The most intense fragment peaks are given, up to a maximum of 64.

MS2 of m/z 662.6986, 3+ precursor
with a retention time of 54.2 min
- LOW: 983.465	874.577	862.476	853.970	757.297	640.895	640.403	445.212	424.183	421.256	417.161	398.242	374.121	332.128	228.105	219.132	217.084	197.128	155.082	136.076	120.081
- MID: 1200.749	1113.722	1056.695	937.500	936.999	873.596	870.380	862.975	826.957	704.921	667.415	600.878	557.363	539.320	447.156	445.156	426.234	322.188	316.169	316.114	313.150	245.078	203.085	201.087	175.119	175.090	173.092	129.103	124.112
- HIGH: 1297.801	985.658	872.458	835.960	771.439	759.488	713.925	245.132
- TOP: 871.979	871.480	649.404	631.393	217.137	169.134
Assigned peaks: y1 at 175.119; y2 at 322.188; y3 at 421.256; y5 at 631.393; y6 at 759.488; y8 at 985.658; y9 at 1056.695; y10 at 1113.722; y10 2+ at 557.363; y11 at 1200.749; y11 2+ at 600.878; y12 at 1297.801; y12 2+ at 649.404; y13 2+ at 713.925; y14 2+ at 771.439; y15 2+ at 835.960; y16 2+ at 871.480; y17 2+ at 936.999; b2 at 245.132; b3 at 316.169; b4 at 445.212; y12-H2O 2+ at 640.403; y12-NH3 2+ at 640.895; y13-H2O 2+ at 704.921; y15-H2O 2+ at 826.957; y16-H2O 2+ at 862.476; a2 at 217.137; internal AE-CO at 173.092; internal MA-CO at 175.090; internal AE at 201.087; internal MA at 203.085; internal ED-CO at 217.084; internal ED at 245.078; internal PSGA at 313.150; internal AED at 316.114; internal MAE at 332.128; internal EDE at 374.121; internal PSGAL at 426.234; internal AEDE at 445.156; internal MAED at 447.156; internal PSGALL at 539.320; imm. F at 120.081; y16-H2O 2+ M+1 at 862.975; y16 2+ M+1 at 871.979; y17 2+ M+1 at 937.500
First choice: LMAEDEPSGALLKPLVFR
Confidence in the match: 99%
Chemical formula: C90H148N22O26S | Backbone bonds with an ion: 15 of 17 | From protein: Probable tubulin polyglutamylase TTLL2 (TTLL2, Q9BWV7) | Taxon: Homo sapiens | Precursor neutral mass: 1985.074 Da

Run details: Sample organism: Homo sapiens. Fragmentation = HCD.